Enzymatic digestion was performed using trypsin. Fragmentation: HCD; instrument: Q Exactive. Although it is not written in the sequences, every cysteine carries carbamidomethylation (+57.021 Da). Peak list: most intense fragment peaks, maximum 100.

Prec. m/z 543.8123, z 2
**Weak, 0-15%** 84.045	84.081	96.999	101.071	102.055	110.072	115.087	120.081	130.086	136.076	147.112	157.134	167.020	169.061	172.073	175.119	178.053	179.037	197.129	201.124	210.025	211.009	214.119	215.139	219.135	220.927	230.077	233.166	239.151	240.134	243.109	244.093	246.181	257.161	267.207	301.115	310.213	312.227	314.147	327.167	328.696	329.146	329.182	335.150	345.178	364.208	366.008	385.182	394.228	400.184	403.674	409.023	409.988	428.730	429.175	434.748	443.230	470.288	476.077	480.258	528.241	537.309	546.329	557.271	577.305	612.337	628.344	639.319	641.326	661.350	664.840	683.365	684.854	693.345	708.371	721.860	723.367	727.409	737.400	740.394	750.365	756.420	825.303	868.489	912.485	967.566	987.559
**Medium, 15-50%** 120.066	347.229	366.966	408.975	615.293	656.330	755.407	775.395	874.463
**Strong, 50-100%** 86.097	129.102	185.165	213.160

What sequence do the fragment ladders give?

Precursor m/z 543.8123 at 2+ works out to 1085.610 Da neutral mass.

y series (read from the C-terminus; start 19.018, water plus a proton):
y1 120.066: +101.048 = T
y2 219.135: +99.069 = V
y3 347.229: +128.094 = K
y5 546.329: +199.100 = a gap, perhaps A + Q
y6 661.350: +115.021 = D
y7 775.395: +114.045 = N
y8 874.463: +99.068 = V
y9 987.559: +113.096 = L/I
How far from the last y ion to MH+? 99.06 = V

b series, reading in from the N-terminus, initial value a proton (1.007):
b2 213.160: +212.153 = a gap, perhaps L/I + V
b3 312.227: +99.067 = V
b? 612.337: +300.110 = a gap, perhaps H + Y, or N + W
b? 740.394: +128.057 = Q
b? 868.489: +128.095 = K
b? 967.566: +99.077 = V
Gap between the last b ion and the whole peptide (MH+, less water): 101.04 = T

Joining the ladders at b 612.337 and y 546.329: 71.04 = A

The peptide comes out as VLVNDAQKVT, calculated mass 1085.608 Da. The ladders do not distinguish L from I.

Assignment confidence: 0.99
Peak assignments: imm(Q-NH3) = 84.045, imm(K-NH3) = 84.081, imm(L/I) = 86.097, imm(Q) = 101.071, y1-H2O = 102.055, y1 = 120.066, a2 = 185.165, y2-H2O = 201.124, b2 = 213.160, internal VN = 214.119, y2 = 219.135, internal ND = 230.077, internal QK = 257.161, internal NDA = 301.115, b3 = 312.227, internal VND = 329.146, y3 = 347.229, internal VNDA = 400.184, y8-H2O 2+ = 428.730, internal NDAQ = 429.175, b8 2+ = 434.748, y5 = 546.329, b6 = 612.337, y6 = 661.350, b7-NH3 = 723.367, b7 = 740.394, y7 = 775.395, b8 = 868.489, y8 = 874.463, b9 = 967.566, y9 = 987.559